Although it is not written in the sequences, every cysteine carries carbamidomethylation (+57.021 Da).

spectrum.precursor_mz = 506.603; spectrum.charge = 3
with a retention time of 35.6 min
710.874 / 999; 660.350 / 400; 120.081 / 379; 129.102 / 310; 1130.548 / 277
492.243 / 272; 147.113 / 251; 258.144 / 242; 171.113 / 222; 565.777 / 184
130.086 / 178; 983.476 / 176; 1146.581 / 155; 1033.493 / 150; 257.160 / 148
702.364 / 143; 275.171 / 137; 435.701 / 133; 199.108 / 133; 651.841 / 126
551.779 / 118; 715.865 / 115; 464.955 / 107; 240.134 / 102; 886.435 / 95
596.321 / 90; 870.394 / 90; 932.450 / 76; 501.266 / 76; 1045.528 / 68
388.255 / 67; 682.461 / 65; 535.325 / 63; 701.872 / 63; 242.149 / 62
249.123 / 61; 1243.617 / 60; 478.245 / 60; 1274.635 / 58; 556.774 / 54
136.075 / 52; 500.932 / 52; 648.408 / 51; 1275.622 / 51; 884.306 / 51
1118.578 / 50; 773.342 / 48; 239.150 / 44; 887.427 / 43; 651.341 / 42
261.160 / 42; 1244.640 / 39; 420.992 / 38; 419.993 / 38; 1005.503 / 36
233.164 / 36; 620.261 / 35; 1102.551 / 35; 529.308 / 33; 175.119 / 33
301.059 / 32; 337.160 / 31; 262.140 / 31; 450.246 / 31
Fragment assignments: 147.113 y1, 275.171 y2, 388.255 y3, 535.325 y4, 648.408 y5, 596.321 y9²⁺, 660.350 y10²⁺, 710.874 y11²⁺, 199.108 b2, 870.394 b7, 435.701 b7²⁺, 983.476 b8, 492.243 b8²⁺, 1130.548 b9, 565.777 b9²⁺, 129.102 y1-H2O, 130.086 y1-NH3, 257.160 y2-H2O, 258.144 y2-NH3, 651.341 y10-H2O²⁺, 651.841 y10-NH3²⁺, 701.872 y11-H2O²⁺, 702.364 y11-NH3²⁺, 556.774 b9-H2O²⁺, 171.113 a2, 1102.551 a9, 500.932 p-NH3³⁺, 233.164 int. LF-CO, 242.149 int. IQ, 261.160 int. LF, 120.081 F immonium, 501.266 p-NH3³⁺+i
Peptide candidates:
* PTQEREELFIQK, 99%
Modifications: none; Chemical formula: C67H108N18O22; Intensity explained: 73%; Bonds covered: 8 of 11; From protein: Serine/threonine-protein phosphatase 2A 56 kDa regulatory subunit delta isoform (PPP2R5D, Q14738); Stretches of unproven order: E4-E7

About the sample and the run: Species: Homo sapiens. The method of fragmentation was HCD.